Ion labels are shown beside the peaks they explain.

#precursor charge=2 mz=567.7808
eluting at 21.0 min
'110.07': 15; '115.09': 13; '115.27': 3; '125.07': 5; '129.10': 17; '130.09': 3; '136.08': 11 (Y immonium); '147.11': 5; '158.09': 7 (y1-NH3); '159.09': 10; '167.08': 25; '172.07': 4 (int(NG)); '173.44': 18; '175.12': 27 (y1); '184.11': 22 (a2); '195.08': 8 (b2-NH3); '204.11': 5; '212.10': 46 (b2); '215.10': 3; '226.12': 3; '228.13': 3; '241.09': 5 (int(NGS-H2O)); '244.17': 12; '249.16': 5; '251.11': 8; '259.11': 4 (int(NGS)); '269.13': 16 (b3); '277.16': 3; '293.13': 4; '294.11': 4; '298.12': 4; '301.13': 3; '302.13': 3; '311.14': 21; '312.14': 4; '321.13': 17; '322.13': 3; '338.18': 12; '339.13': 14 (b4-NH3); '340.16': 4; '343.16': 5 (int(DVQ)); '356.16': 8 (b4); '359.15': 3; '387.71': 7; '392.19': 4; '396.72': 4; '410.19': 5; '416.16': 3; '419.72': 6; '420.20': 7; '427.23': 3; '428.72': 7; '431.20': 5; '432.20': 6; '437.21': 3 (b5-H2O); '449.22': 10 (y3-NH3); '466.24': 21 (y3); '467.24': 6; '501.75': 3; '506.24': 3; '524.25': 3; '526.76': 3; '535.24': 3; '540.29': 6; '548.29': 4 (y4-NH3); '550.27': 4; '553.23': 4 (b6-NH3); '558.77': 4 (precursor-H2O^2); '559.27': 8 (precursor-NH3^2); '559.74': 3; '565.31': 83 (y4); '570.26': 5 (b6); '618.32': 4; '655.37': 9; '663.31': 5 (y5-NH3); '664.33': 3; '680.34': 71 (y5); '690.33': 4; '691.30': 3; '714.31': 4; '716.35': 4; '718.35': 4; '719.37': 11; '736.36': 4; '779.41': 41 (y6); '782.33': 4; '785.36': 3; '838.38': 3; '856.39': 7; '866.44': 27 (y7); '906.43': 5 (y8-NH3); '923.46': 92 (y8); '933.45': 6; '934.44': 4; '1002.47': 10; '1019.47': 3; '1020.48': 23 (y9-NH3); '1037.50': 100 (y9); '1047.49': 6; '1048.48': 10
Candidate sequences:
- PNGSVDVQYR (0.99)
PTMs: none
Chemical formula: C48H75N15O17
Theoretical neutral mass: 1133.5465 Da
Error: +0.5 ppm
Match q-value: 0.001
Protein match: Major outer membrane protein (HMPREF0397_1003, D5RCR8)
Location: 56-65
Species: Fusobacterium nucleatum
Precursor neutral mass: 1133.547 Da
Order not shown by the fragments: Q8-Y9

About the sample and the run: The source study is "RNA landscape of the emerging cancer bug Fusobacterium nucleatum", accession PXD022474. The biological source of the sample is Fusobacterium nucleatum subsp. nucleatum ATCC 23726. Sample conditions: strain: ATCC 23726. Cleaved with trypsin. The spectra come from Orbitrap Fusion, and fragmentation was by HCD.